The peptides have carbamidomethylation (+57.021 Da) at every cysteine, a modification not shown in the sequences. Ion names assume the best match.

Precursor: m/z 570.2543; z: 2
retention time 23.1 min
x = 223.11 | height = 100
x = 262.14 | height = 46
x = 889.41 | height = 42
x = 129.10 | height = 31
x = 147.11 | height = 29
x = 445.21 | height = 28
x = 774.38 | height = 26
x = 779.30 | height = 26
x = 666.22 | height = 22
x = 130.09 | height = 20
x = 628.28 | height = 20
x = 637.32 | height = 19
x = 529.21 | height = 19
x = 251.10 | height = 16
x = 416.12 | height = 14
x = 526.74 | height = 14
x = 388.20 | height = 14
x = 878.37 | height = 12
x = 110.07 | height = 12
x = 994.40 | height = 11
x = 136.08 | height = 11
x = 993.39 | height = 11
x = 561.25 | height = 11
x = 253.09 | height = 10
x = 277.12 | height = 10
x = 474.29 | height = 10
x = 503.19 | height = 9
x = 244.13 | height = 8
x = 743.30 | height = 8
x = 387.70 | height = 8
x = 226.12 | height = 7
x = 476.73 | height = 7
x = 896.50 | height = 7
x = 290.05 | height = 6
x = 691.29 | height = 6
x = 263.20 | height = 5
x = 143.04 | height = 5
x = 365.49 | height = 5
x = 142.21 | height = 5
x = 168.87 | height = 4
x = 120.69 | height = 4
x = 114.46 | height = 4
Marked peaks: 147.11: y(1) +K | 262.14: y(2) +D | 474.29: y(4) +LV | 637.32: y(5) +M[+31.9898] | 774.38: y(6) +H | 387.70: y(6)^2+ | 889.41: y(7) +D | 445.21: y(7)^2+ | 526.74: y(8)^2+ +Y | 251.10: b(2) +SY | 503.19: b(4) +DH | 666.22: b(5) +M[+31.9898] | 779.30: b(6) +L | 878.37: b(7) +V | 993.39: b(8) +D | 129.10: y(1)-18 | 130.09: y(1)-17 | 244.13: y(2)-18 | 223.11: a(2) | 561.25: p-18^2+ | 253.09: int(DH) | 277.12: int(M[+31.9898]L) | 416.12: int(DHM[+31.9898]) | 529.21: int(DHM[+31.9898]L) | 110.07: imm. H | 136.08: imm. Y | 994.40: b(8) iso1
Hits:
1) SYDHM[+31.9898]LVDK: 90%
Modifications: dioxidation on M5
Elemental formula: C48H74N12O18S
Error: -2.1 ppm
Share of listed intensity explained: 84%
Cleavages seen: 8 of 8
Protein: Small ribosomal subunit protein uS10 (rpsJ, A5FMY2)
Taxon: Flavobacterium johnsoniae

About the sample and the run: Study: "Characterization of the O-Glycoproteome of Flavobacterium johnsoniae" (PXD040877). The sample was taken from Flavobacterium johnsoniae UW101. Recorded for this sample: strain: UW101; extract: SDS-PAGE gel bands, trypsin digest. Protease: trypsin. Recorded on Orbitrap Fusion Lumos.